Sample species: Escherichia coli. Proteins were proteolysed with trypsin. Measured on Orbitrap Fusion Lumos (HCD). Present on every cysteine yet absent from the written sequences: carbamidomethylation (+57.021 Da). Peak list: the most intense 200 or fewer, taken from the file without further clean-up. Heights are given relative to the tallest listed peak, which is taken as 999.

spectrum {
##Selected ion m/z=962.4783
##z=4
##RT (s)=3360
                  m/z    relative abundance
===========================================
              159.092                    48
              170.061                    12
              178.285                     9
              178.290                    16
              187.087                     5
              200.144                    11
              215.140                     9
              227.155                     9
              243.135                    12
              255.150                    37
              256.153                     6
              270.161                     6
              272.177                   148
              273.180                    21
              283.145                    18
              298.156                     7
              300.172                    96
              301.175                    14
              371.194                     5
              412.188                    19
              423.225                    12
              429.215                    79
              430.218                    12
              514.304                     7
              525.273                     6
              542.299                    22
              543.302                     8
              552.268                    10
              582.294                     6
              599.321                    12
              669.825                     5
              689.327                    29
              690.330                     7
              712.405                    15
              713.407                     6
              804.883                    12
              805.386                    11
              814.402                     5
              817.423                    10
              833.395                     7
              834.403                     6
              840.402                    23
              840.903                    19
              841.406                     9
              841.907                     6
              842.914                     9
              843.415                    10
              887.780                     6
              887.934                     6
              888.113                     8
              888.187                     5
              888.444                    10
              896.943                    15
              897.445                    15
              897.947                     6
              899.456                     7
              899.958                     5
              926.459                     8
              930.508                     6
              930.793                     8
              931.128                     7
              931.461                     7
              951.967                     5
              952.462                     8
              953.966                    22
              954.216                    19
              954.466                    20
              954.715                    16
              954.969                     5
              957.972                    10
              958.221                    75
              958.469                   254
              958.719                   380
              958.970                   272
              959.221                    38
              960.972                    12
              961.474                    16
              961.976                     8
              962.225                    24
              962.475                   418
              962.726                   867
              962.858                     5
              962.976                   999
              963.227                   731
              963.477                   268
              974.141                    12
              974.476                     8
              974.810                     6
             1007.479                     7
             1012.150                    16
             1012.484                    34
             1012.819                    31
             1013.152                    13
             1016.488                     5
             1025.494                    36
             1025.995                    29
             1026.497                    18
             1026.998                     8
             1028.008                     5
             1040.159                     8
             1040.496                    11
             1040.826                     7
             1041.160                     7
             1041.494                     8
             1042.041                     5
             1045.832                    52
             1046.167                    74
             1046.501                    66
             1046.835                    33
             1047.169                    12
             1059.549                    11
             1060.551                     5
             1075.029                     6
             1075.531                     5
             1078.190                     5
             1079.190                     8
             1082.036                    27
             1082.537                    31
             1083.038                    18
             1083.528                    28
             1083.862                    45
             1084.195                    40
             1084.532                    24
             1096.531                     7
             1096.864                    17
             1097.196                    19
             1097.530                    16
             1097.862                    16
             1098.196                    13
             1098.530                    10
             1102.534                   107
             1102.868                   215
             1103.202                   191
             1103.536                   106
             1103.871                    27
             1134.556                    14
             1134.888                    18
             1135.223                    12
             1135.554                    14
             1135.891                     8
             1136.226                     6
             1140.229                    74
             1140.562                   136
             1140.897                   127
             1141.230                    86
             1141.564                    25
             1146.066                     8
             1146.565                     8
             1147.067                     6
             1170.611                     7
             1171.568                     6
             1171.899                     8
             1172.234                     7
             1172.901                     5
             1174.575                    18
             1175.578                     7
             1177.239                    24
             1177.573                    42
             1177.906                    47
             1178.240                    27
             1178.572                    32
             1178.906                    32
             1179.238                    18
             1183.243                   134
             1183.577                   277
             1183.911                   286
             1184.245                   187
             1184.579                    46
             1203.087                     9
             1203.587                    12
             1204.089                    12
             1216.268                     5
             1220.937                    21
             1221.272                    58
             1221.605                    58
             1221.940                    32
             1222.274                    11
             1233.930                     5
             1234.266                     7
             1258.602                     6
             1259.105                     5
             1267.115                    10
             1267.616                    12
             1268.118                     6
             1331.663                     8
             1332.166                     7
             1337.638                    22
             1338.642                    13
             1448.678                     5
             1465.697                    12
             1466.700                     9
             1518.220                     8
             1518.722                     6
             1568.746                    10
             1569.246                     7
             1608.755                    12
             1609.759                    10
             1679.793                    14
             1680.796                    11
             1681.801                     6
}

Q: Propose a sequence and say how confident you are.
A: WLELGLTDEEKQNQLEQLAE[+14.0157]QYDELKHEFEK
Chance of being right: 0.90

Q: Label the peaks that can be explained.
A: 159.092 -> imm W | 215.140 -> LT internal | 243.135 -> LE internal | 272.177 -> a2 | 273.180 -> a2 13C | 300.172 -> b2 | 301.175 -> b2 13C | 371.194 -> QLE internal | 423.225 -> y3 | 429.215 -> b3 | 430.218 -> b3 13C | 514.304 -> a4 | 542.299 -> b4 | 543.302 -> b4 13C | 552.268 -> y4 | 599.321 -> b5 | 689.327 -> y5 | 690.330 -> y5 13C | 712.405 -> b6 | 713.407 -> b6 13C | 804.883 -> y12^2 | 805.386 -> y12^2 13C | 817.423 -> y6 | 840.402 -> y13^2 | 840.903 -> y13^2 13C | 841.406 -> y13^2 13C2 | 841.907 -> y13^2 13C3 | 842.914 -> b14^2 | 843.415 -> b14^2 13C | 887.780 -> y21^3 | 887.934 -> y14-H2O^2 | 888.113 -> y21^3 13C | 888.444 -> y21^3 13C2 | 896.943 -> y14^2 | 897.445 -> y14^2 13C | 897.947 -> y14^2 13C2 | 899.456 -> b15^2 | 899.958 -> b15^2 13C | 930.508 -> y7 | 930.793 -> y22^3 | 931.128 -> y22^3 13C | 931.461 -> y22^3 13C2 | 951.967 -> y15-H2O^2 | 952.462 -> y15-NH3^2 | 957.972 -> precursor-H2O^4 | 958.221 -> precursor-NH3^4 | 958.469 -> precursor-NH3^4 13C | 958.719 -> precursor-NH3^4 13C2 | 958.970 -> precursor-NH3^4 13C3 | 962.475 -> precursor^4 | 962.726 -> precursor^4 13C | 962.976 -> precursor^4 13C2 | 963.227 -> precursor^4 13C3 | 1012.150 -> y24^3 | 1012.484 -> y24^3 13C | 1012.819 -> y24^3 13C2 | 1013.152 -> y24^3 13C3 | 1016.488 -> y16-H2O^2 | 1025.494 -> y16^2 | 1025.995 -> y16^2 13C | 1026.497 -> y16^2 13C2 | 1026.998 -> y16^2 13C3 | 1045.832 -> y25^3 | 1046.167 -> y25^3 13C | 1046.501 -> y25^3 13C2 | 1046.835 -> y25^3 13C3 | 1059.549 -> y8 | 1060.551 -> y8 13C | 1082.036 -> y17^2 | 1082.537 -> y17^2 13C | 1083.038 -> y17^2 13C2 | 1102.534 -> y27^3 | 1102.868 -> y27^3 13C | 1103.202 -> y27^3 13C2 | 1103.536 -> y27^3 13C3 | 1140.229 -> y28^3 | 1140.562 -> y28^3 13C | 1140.897 -> y28^3 13C2 | 1141.230 -> y28^3 13C3 | 1146.066 -> y18^2 | 1146.565 -> y18^2 13C | 1147.067 -> y18^2 13C2 | 1174.575 -> y9 | 1175.578 -> y9 13C | 1183.243 -> y29^3 | 1183.577 -> y29^3 13C | 1183.911 -> y29^3 13C2 | 1184.245 -> y29^3 13C3 | 1203.087 -> y19^2 | 1203.587 -> y19^2 13C | 1204.089 -> y19^2 13C2 | 1220.937 -> y30^3 | 1221.272 -> y30^3 13C | 1221.605 -> y30^3 13C2 | 1221.940 -> y30^3 13C3 | 1258.602 -> y20-NH3^2 | 1259.105 -> y20-NH3^2 13C | 1267.115 -> y20^2 | 1267.616 -> y20^2 13C | 1268.118 -> y20^2 13C2 | 1337.638 -> y10 | 1338.642 -> y10 13C | 1448.678 -> y11-NH3 | 1465.697 -> y11 | 1466.700 -> y11 13C | 1608.755 -> y12 | 1609.759 -> y12 13C | 1679.793 -> y13 | 1680.796 -> y13 13C | 1681.801 -> y13 13C2

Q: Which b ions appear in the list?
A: b2, b3, b4, b5, b6, b14 and b15.

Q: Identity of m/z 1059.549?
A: The ion at m/z 1059.549 is y8, corresponding to the last 8 residues (ELKHEFEK), charge 1+.